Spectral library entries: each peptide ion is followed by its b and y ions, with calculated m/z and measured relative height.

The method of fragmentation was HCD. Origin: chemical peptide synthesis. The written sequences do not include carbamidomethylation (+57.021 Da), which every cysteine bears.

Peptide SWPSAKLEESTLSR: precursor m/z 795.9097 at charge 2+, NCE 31
    '175.119': 3 y1
    '274.119': 11 b2
    '531.793': 3 y9^2+
    '563.315': 4 y5
    '567.312': 4 y10^2+
    '610.828': 4 y11^2+
    '659.354': 100 y12^2+
    '692.357': 5 y6
    '752.394': 5 y13^2+
    '770.420': 1 b7
    '821.400': 13 y7
    '934.484': 17 y8
    '1062.579': 8 y9
    '1133.616': 4 y10
    '1220.648': 6 y11
    '1317.701': 20 y12

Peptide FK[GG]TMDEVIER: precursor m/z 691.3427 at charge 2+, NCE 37
    '175.119': 22 y1
    '304.162': 7 y2
    '390.214': 5 b2
    '417.246': 6 y3
    '491.261': 5 b3
    '516.314': 8 y4
    '645.357': 28 y5
    '760.384': 15 y6
    '891.424': 34 y7
    '992.472': 100 y8
    '1234.610': 4 y9

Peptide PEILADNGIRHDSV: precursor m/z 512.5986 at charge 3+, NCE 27
    '118.086': 6 y1
    '205.118': 10 y2
    '227.103': 77 b2
    '320.145': 2 y3
    '340.187': 26 b3
    '392.209': 4 y7^2+
    '449.230': 33 y8^2+
    '453.271': 8 b4
    '457.204': 5 y4
    '506.744': 13 y9^2+
    '524.308': 4 b5
    '542.263': 36 y10^2+
    '598.805': 62 y11^2+
    '608.825': 5 b11^2+
    '613.305': 13 y5
    '639.335': 12 b6
    '655.347': 100 y12^2+
    '666.339': 14 b12^2+
    '709.855': 8 b13^2+
    '719.868': 54 y13^2+
    '726.389': 3 y6
    '783.411': 8 y7
    '810.399': 1 b8
    '897.454': 6 y8
    '1012.481': 7 y9
    '1083.518': 10 y10
    '1196.602': 2 y11

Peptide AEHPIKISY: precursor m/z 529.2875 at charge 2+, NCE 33
    '182.081': 43 y1
    '201.087': 9 b2
    '269.113': 60 y2
    '338.146': 100 b3
    '360.718': 13 y6^2+
    '395.235': 5 b7^2+
    '429.248': 72 y7^2+
    '435.199': 4 b4
    '438.751': 8 b8^2+
    '493.769': 2 y8^2+
    '510.292': 25 y4
    '548.283': 14 b5
    '623.376': 5 y5
    '676.378': 16 b6
    '720.429': 58 y6
    '789.462': 9 b7
    '857.488': 4 y7
    '876.494': 3 b8

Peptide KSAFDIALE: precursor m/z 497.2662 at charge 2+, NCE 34
    '148.060': 100 y1
    '216.134': 1 b2
    '261.145': 49 y2
    '287.171': 3 b3
    '331.679': 1 b6^2+
    '332.182': 2 y3
    '367.198': 2 b7^2+
    '434.240': 5 b4
    '549.267': 26 b5
    '662.351': 38 b6
    '733.388': 87 b7
    '846.472': 15 b8

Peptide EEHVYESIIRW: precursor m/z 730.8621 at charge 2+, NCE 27
    '205.097': 22 y1
    '361.198': 8 y2
    '396.151': 45 b3
    '474.282': 7 y3
    '495.220': 28 b4
    '587.366': 4 y4
    '601.819': 62 y9^2+
    '628.817': 21 b10^2+
    '658.283': 9 b5
    '666.341': 10 y10^2+
    '674.398': 18 y5
    '787.326': 4 b6
    '803.441': 26 y6
    '966.504': 100 y7
    '1065.573': 43 y8
    '1100.526': 3 b9
    '1202.632': 8 y9

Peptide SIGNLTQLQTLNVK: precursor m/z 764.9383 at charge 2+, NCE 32
    '147.113': 19 y1
    '201.123': 46 b2
    '246.181': 16 y2
    '258.145': 13 b3
    '360.224': 39 y3
    '372.188': 25 b4
    '473.308': 23 y4
    '485.272': 21 b5
    '522.806': 3 y9^2+
    '574.356': 43 y5
    '586.320': 4 b6
    '702.414': 41 y6
    '714.378': 3 b7
    '815.499': 58 y7
    '827.462': 3 b8
    '943.557': 42 y8
    '1044.605': 100 y9
    '1157.689': 20 y10
    '1271.732': 6 y11
    '1328.753': 32 y12

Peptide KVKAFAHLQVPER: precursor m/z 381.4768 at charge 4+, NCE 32
    '175.119': 29 y1
    '201.111': 16 y3^2+
    '228.171': 3 b2
    '299.189': 12 b8^3+
    '304.162': 13 y2
    '341.875': 2 b9^3+
    '391.737': 16 b7^2+
    '401.214': 100 y3
    '448.279': 18 b8^2+
    '475.264': 2 y8^2+
    '500.283': 12 y4
    '512.309': 9 b9^2+
    '548.799': 1 y9^2+
    '584.317': 2 y10^2+
    '628.341': 5 y5
    '741.425': 3 y6
    '782.467': 3 b7

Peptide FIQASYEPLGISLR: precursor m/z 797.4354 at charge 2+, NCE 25
    '175.119': 3 y1
    '261.160': 22 b2
    '288.203': 3 y2
    '375.235': 26 y3
    '378.242': 3 y7^2+
    '389.218': 47 b3
    '460.255': 20 b4
    '488.319': 3 y4
    '545.341': 13 y5
    '547.287': 12 b5
    '667.359': 32 y12^2+
    '710.351': 4 b6
    '723.901': 3 y13^2+
    '755.477': 100 y7
    '839.393': 10 b7
    '884.520': 51 y8
    '1047.583': 57 y9
    '1049.530': 2 b9
    '1106.552': 2 b10
    '1134.615': 80 y10
    '1205.652': 68 y11
    '1219.636': 5 b11
    '1333.711': 28 y12

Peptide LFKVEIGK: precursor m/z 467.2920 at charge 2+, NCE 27
    '147.113': 9 y1
    '204.134': 13 y2
    '261.160': 20 b2
    '317.218': 13 y3
    '337.216': 26 y6^2+
    '389.255': 2 b3
    '410.750': 43 y7^2+
    '446.261': 12 y4
    '488.323': 5 b4
    '545.329': 43 y5
    '617.366': 9 b5
    '673.424': 100 y6
    '730.450': 5 b6
    '787.471': 3 b7
    '820.493': 34 y7